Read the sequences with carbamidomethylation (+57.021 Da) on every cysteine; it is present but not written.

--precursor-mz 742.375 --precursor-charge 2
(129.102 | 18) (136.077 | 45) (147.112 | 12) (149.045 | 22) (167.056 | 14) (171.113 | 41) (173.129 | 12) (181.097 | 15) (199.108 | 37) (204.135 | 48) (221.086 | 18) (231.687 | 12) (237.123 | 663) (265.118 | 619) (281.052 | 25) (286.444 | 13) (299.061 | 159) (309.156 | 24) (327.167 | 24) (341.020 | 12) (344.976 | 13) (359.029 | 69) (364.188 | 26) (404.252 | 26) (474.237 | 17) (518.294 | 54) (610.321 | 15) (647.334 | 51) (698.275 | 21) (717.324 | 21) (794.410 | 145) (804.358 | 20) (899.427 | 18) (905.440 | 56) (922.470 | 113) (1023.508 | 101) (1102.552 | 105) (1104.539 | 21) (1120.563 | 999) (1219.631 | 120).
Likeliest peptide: TYVPTQFENSLGK
Chance of being right: 99%
Modifications: none
Formula: C67H102N16O22
Backbone bonds with an ion: 10 of 12
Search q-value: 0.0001
Observed mass: 1482.735 Da
Stretches of unproven order: T1-Y2, S10-L11
Assigned peaks:
- y1-H2O, 129.102
- imm(Y), 136.077
- y1, 147.112
- int LG, 171.113
- int PT-H2O, 181.097
- int PT, 199.108
- y2, 204.135
- a2, 237.123
- b2, 265.118
- int PTQ-H2O, 309.156
- int PTQ, 327.167
- b3, 364.188
- y4, 404.252
- int PTQF, 474.237
- y5, 518.294
- y11^2, 610.321
- y6, 647.334
- int PTQFEN, 717.324
- y7, 794.410
- y8-NH3, 905.440
- y8, 922.470
- y9, 1023.508
- y10-H2O, 1102.552
- y10, 1120.563
- y11, 1219.631

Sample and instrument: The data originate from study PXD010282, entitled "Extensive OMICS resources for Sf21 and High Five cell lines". Species in the dataset: Spodoptera frugiperda and Trichoplusia ni. The sample: strain: High Five; material: cells; extract: tryptic peptides, high pH reversed-phase prefractionated; method: MaxQuant Andromeda peak list, HCD FTMS. Protease used: trypsin. Multiply charged fragments may be listed at their singly charged m/z, since the data were charge-deconvoluted.